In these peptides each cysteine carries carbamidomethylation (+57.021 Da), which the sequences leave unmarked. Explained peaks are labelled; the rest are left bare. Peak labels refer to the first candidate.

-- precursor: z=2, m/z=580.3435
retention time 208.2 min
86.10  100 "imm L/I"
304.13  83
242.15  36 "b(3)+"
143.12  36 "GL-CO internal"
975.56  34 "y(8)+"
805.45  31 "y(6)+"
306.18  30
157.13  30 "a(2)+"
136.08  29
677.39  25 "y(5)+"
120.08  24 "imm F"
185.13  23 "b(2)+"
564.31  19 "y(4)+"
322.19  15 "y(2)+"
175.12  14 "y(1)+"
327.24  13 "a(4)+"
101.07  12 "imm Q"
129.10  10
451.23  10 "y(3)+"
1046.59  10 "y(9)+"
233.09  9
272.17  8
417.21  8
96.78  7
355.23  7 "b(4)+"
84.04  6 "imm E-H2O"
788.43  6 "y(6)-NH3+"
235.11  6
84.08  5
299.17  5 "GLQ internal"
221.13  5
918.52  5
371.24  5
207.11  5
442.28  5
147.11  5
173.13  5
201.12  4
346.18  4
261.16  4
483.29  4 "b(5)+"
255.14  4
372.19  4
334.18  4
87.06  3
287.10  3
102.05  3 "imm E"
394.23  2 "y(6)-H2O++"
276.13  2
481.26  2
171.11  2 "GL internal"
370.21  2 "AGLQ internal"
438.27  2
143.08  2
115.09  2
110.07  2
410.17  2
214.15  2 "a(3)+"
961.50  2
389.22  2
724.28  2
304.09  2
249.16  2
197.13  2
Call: LAGLQLLEFR
Estimated confidence: confident, 99%
Theoretical neutral mass: 1158.6761 Da
Precursor error: -3.1 ppm
Intensity explained: 62%
Bonds covered: 9 of 9
Measured neutral mass: 1158.672 Da
Order not shown by the fragments: none

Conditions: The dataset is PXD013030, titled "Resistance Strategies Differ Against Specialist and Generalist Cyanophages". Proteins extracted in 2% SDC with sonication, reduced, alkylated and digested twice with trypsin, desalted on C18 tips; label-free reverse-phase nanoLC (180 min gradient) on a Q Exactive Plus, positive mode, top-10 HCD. The sample: organism: Synechococcus; treatment: cyanophage infection. The peptides result from digestion with trypsin. MS2 fragmentation method: HCD.